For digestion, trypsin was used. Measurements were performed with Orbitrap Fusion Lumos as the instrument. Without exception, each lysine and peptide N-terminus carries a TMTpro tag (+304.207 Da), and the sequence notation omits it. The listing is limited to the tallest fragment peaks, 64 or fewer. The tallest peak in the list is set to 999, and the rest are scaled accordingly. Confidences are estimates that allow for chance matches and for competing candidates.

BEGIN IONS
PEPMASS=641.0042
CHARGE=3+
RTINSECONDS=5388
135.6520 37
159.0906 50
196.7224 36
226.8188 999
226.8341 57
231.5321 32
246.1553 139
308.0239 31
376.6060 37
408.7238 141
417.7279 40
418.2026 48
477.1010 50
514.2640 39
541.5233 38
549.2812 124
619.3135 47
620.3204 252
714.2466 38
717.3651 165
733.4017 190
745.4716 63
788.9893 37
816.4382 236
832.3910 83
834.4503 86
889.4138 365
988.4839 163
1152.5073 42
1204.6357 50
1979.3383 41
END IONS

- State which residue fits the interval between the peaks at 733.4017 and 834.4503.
  That is a gap of 101.0486, so it matches threonine (T) (residue mass 101.0477).

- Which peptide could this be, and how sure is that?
  EDALTVVGDWLGDAR, probability 99%

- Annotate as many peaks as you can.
  159.09: immonium W | 246.16: y2 | 418.20: y4 | 514.26: y5-NH3 | 549.28: b2 | 620.32: b3 | 717.37: y6 | 733.40: b4 | 816.44: b5-H2O | 832.39: y7 | 834.45: b5 | 889.41: y8 | 988.48: y9 | 1204.64: b9

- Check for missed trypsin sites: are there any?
  None present.